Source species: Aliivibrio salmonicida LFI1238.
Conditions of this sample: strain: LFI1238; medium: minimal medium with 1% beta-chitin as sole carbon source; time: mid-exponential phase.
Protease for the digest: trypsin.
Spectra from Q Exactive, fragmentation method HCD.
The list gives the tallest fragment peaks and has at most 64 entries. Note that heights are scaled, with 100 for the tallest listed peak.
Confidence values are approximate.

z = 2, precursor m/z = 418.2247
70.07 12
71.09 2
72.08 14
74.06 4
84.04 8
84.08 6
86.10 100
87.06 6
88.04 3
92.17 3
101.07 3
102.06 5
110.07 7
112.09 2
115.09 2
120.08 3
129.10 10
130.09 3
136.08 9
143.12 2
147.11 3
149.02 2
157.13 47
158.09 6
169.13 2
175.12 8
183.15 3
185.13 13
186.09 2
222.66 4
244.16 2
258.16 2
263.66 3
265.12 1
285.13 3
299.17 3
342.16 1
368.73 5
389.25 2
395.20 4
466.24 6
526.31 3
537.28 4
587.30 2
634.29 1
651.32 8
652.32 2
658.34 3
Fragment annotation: y1 +R 175.12; y3 +GY 395.20; y4 +A 466.24; y5 +A 537.28; y6 +N 651.32; b2 +AL 185.13; b3 +N 299.17; y1-NH3 158.09; y6-NH3 634.29; a2 157.13; NA internal 186.09; immonium L/I 86.10; immonium N 87.06; immonium R-NH3 112.09; immonium Y 136.08
First choice: ALNAAGYR
Conf.: 99%
Formula: C36H58N12O11; Calculated monoisotopic mass: 834.4348 Da; Matched intensity: 63%; Bonds covered: 5 of 7; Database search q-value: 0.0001; Organism: Aliivibrio salmonicida